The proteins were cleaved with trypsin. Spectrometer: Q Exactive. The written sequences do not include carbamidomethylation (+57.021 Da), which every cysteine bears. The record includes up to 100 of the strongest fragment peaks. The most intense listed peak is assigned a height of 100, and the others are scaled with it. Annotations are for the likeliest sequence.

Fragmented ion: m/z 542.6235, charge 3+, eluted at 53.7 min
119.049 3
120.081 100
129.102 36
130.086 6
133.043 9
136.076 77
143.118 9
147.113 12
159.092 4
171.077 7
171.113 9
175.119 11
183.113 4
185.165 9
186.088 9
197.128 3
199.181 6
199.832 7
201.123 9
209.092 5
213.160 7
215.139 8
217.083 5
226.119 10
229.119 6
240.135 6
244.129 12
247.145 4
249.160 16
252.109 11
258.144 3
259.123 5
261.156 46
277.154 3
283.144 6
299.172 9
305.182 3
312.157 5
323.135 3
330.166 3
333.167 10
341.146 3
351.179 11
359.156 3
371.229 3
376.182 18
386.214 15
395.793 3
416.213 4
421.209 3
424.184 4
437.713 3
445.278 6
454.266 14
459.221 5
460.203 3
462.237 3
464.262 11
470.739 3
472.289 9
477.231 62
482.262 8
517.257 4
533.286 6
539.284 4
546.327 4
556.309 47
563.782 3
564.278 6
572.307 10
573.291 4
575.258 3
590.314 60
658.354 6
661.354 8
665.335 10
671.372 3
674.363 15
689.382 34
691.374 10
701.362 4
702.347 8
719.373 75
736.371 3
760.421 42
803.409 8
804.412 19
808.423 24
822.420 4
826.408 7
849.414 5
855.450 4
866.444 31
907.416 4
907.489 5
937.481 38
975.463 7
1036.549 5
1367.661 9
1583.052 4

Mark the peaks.
147.113: y1, 261.156: y2, 376.182: y3, 477.231: y4, 590.314: y5, 689.382: y6, 760.421: y7, 907.489: y8, 258.144: b2, 371.229: b3, 556.309: b5, 719.373: b6, 866.444: b7, 937.481: b8, 1036.549: b9, 129.102: y1-H2O, 130.086: y1-NH3, 244.129: y2-NH3, 359.156: y3-NH3, 459.221: y4-H2O, 460.203: y4-NH3, 572.307: y5-H2O, 573.291: y5-NH3, 671.372: y6-H2O, 240.135: b2-H2O, 539.284: b5-NH3, 701.362: b6-H2O, 702.347: b6-NH3, 849.414: b7-NH3, 691.374: a6, 143.118: int LG-CO, 171.113: int LG, 185.165: int VL-CO, 186.088: int GQ, 197.128: int LT-H2O, 213.160: int VL, 215.139: int LT, 217.083: int TD, 299.172: int LGQ, 312.157: int LTD-H2O, 330.166: int LTD, 462.237: int LGQY, 120.081: imm F, 136.076: imm Y

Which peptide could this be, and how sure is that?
{"KELGQYFAVLTDNK": "99%"}
Probable co-eluting peptide: YLFDIQTGK/2 at m/z 542.79, with 277.154: b2, 305.182: y3, 546.327: y5, 661.354: y6, 808.423: y7